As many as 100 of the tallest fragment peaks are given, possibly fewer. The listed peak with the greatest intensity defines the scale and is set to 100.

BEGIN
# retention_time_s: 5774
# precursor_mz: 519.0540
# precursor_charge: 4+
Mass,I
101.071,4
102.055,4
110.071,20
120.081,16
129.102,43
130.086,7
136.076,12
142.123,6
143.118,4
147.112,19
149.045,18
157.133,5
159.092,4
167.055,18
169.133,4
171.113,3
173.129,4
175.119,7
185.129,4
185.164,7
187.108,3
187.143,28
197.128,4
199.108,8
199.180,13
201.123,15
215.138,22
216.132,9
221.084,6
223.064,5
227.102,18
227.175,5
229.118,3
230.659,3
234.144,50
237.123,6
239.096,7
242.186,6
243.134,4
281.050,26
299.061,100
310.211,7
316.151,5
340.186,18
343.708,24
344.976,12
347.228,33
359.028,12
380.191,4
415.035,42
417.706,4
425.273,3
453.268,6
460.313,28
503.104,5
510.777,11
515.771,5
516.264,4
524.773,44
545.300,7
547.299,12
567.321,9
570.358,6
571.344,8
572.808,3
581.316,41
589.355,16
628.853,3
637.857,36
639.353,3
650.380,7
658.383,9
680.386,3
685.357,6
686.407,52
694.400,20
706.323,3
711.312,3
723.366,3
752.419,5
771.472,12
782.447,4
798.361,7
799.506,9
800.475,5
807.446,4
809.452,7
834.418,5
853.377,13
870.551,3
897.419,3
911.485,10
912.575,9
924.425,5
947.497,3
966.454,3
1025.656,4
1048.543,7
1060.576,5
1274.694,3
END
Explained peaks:
147.112,y1+ +K
234.144,y2+ +S
347.228,y3+ +I
460.313,y4+ +I
230.659,y4++
589.355,y5+ +E
686.407,y6+ +P
343.708,y6++
912.575,y8+ +IL
1025.656,y9+ +I
752.419,y13++
809.452,y14++ +N
215.138,b2+ +LT
570.358,b5+ +LKN
782.447,b7+ +PD
911.485,b8+ +E
1048.543,b9+ +H
524.773,b9++
581.316,b10++ +I
1274.694,b11+ +I
637.857,b11++
694.400,b12++ +L
807.446,b14++ +PE
129.102,y1-H2O+
130.086,y1-NH3+
216.132,y2-H2O+
571.344,y5-H2O+
197.128,b2-H2O+
310.211,b3-H2O+
650.380,b6-NH3+
515.771,b9-H2O++
516.264,b9-NH3++
572.808,b10-NH3++
628.853,b11-H2O++
187.143,a2+
173.129,internal IS-CO
199.108,internal PE-CO
199.180,internal II-CO
201.123,internal IS
227.102,internal PE
227.175,internal II
242.186,internal LK
243.134,internal EI
340.186,internal LPE
380.191,internal EHI
453.268,internal ILPE
102.055,imm E
110.071,imm H
Match: LTLKNPDEHIILPEIISK
Conf.: near certain, 99%
Modifications: none | Calculated mass: 2072.1881 Da | Precursor error: -0.6 ppm | Share of listed intensity explained: 59% | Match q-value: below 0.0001

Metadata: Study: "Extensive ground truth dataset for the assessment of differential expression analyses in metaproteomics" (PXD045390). Cleaved with trypsin. How were the spectra acquired? On Orbitrap Exploris 480, using HCD.